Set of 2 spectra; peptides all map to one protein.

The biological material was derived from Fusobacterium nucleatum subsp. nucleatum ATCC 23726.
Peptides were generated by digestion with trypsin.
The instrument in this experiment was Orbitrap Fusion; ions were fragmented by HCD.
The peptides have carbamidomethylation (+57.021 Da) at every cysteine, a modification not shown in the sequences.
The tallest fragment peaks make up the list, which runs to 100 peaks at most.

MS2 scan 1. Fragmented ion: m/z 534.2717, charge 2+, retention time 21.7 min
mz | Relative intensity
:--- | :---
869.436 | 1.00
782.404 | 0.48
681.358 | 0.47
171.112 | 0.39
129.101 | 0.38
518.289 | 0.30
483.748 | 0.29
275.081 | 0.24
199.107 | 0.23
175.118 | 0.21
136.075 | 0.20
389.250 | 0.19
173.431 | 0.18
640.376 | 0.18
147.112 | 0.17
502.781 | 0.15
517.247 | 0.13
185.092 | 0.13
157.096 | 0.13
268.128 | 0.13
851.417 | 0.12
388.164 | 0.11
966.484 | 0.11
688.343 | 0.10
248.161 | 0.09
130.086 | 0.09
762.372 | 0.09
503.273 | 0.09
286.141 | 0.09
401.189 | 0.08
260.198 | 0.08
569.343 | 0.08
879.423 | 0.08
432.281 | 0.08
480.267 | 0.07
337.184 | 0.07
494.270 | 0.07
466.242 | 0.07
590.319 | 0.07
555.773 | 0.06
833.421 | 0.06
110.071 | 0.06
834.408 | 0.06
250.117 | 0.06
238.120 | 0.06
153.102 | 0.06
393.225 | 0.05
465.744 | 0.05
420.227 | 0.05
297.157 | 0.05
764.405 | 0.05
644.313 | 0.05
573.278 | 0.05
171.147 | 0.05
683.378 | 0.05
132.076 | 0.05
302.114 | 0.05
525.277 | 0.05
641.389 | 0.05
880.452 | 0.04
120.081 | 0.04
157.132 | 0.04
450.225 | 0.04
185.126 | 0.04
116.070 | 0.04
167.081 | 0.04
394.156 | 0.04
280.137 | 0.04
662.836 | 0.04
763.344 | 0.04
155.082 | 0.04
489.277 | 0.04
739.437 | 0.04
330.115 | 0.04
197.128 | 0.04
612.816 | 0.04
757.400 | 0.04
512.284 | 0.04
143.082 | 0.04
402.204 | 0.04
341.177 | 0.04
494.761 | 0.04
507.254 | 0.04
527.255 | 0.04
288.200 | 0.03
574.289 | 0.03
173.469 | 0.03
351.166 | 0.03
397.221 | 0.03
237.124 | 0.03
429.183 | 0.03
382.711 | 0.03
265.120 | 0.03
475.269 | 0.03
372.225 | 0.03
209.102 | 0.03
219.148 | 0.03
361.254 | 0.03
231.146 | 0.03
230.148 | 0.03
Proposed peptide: TPSTYETIR
Estimated probability: 0.99
Other contenders: -
Matched peaks:
ion	m/z
y(7)+	869.436
y(6)+	782.404
y(5)+	681.358
a(2)+	171.112
y(4)+	518.289
y(8)++	483.748
b(2)+	199.107
y(1)+	175.118
Y immonium	136.075
y(3)+	389.250
internal PS	185.092
internal PS-CO	157.096
b(3)-H2O+	268.128
y(7)-H2O+	851.417
y(8)+	966.484
b(3)+	286.141
y(6)-H2O+	764.405
internal PS-H2O	167.081
y(5)++	341.177
y(2)+	288.200
internal TY-CO	237.124
internal TY	265.120
y(3)-NH3+	372.225

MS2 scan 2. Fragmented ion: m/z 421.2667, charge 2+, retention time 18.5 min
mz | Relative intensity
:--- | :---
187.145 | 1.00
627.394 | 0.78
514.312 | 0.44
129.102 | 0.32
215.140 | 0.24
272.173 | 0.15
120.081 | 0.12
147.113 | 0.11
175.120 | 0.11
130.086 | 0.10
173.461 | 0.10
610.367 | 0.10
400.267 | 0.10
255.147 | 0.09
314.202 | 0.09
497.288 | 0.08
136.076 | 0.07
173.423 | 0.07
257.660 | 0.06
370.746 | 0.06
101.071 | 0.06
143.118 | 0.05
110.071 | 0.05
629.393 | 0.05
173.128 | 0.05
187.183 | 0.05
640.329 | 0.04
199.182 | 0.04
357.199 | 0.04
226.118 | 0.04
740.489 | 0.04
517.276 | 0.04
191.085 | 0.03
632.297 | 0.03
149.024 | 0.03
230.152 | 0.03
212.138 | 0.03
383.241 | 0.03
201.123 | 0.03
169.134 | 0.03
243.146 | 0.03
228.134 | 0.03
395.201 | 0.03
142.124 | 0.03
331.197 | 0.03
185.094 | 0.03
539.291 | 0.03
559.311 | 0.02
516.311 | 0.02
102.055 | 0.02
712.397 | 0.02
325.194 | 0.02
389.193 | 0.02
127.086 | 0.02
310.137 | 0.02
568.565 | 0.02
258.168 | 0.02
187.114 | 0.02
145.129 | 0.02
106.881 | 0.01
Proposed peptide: TLLNKPR
Estimated probability: 0.99
Other contenders: -
Matched peaks:
ion	m/z
a(2)+	187.145
y(5)+	627.394
y(4)+	514.312
b(2)+	215.140
y(2)+	272.173
y(1)+	175.120
y(5)-NH3+	610.367
y(3)+	400.267
y(2)-NH3+	255.147
y(5)++	314.202
y(4)-NH3+	497.288
y(4)++	257.660
y(6)++	370.746
y(6)+	740.489
y(3)-NH3+	383.241
internal NK	243.146
internal LN	228.134

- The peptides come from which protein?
  Cell shape-determining protein MreB (ppx, D5RDX3).

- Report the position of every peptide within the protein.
  TPSTYETIR (71-79), TLLNKPR (107-113).

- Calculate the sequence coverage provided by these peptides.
  They cover 16 of 354 residues (5%).